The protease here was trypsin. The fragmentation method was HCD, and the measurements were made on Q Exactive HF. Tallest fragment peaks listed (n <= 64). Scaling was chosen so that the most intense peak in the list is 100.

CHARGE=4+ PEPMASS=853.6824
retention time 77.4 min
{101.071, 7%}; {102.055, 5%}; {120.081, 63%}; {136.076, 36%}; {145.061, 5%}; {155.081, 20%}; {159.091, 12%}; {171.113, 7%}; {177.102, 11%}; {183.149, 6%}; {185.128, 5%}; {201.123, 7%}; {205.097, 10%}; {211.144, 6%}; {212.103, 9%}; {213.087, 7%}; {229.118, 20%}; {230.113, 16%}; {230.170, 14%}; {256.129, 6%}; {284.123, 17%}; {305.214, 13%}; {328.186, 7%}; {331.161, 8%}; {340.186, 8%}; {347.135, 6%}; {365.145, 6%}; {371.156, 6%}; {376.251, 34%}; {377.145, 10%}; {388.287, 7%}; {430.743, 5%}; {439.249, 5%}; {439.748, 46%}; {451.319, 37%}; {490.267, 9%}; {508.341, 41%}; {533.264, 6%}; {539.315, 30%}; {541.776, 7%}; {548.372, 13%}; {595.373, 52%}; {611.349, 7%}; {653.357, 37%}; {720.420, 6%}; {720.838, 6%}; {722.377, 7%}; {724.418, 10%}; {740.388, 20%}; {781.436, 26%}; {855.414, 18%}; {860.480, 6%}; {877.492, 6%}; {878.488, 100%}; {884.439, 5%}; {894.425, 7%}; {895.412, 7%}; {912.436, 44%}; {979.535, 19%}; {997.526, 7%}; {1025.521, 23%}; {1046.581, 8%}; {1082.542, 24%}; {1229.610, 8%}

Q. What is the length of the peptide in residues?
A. The peptide has 28 residues.

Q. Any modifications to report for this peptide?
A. Yes, specifically a TMTpro tag on the N-terminus, deamidation on N5 and a TMTpro tag on K28.

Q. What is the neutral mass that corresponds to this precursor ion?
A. Multiplying (m/z − 1.00728) by 4 gives a neutral mass of 3410.700 Da.

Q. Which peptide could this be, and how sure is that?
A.
#1 (tmtpro)-AYNSN(deam)GLGFGDGYVEVLAATQTPGESGK(tmtpro) - very strong, 99%

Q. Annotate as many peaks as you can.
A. imm Q = 101.071, imm E = 102.055, imm F = 120.081, imm Y = 136.076, int(SG) = 145.061, int(PG) = 155.081, int(GL) = 171.113, int(GF-CO) = 177.102, int(LA) = 185.128, int(VE-CO) = 201.123, int(GF) = 205.097, int(TQ-H2O) = 212.103, int(VE) = 229.118, int(TQ) = 230.113, int(TPG) = 256.129, int(PGE) = 284.123, whole tag = 305.214, int(VEV) = 328.186, int(TQT) = 331.161, int(YNS-H2O) = 347.135, int(YNS) = 365.145, int(PGES) = 371.156, b1 = 376.251, int(GFGD) = 377.145, y6-H2O++ = 430.743, y6++ = 439.748, y1 = 451.319, y7++ = 490.267, y2 = 508.341, b2 = 539.315, y3 = 595.373, b3 = 653.357, b4-H2O = 722.377, y4 = 724.418, b4 = 740.388, y5 = 781.436, b5 = 855.414, y6-H2O = 860.480, y6 = 878.488, a6 = 884.439, b6-H2O = 894.425, b6-NH3 = 895.412, b6 = 912.436, y7 = 979.535, y17-NH3++ = 997.526, b7 = 1025.521, b8 = 1082.542, b9 = 1229.610

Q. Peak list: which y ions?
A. y1, y2, y3, y4, y5, y6 and y7.

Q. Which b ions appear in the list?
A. b1, b2, b3, b4, b5, b6, b7, b8 and b9.